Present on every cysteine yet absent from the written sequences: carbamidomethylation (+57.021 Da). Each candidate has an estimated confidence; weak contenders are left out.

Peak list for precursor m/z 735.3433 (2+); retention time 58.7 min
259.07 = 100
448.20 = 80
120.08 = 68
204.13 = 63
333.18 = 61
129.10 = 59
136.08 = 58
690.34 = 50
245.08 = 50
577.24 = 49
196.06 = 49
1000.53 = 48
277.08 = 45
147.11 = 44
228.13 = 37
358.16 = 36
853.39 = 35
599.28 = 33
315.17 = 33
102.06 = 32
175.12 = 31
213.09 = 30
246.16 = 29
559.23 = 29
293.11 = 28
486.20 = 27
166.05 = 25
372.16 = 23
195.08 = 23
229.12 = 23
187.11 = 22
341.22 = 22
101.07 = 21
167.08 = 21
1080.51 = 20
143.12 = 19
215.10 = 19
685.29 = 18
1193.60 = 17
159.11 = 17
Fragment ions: y1 147.11, y2 204.13, y3 333.18, y4 448.20, y5 577.24, y6 690.34, y7 853.39, y9 1080.51, y10 1193.60, b2 277.08, y1-18 129.10, y2-17 187.11, y3-18 315.17, y5-18 559.23, b2-64 213.09, b2-18 259.07, b3-18 372.16, b4-18 486.20, b5-18 599.28, a1 102.06, int LN 228.13, int EN(deam) 245.08, int LNL 341.22, int IEN(deam) 358.16, imm. Y 136.08
Peptide call: EM(ox)LNLYIEN(deam)EGK 99%
Modified residues: oxidation on M2 and deamidation on N9
Chemical formula: C63H100N14O24S
Theoretical neutral mass: 1468.6756 Da
Explained intensity: 71%
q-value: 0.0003
Order not shown by the fragments: E1-M2, N4-L5

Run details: Sampled organism(s): Homo sapiens. Conditions of this sample: strain: VCaP; material: prostate cancer cell line. Protein cleavage by trypsin. Acquisition details: instrument Q Exactive Plus, fragmentation HCD.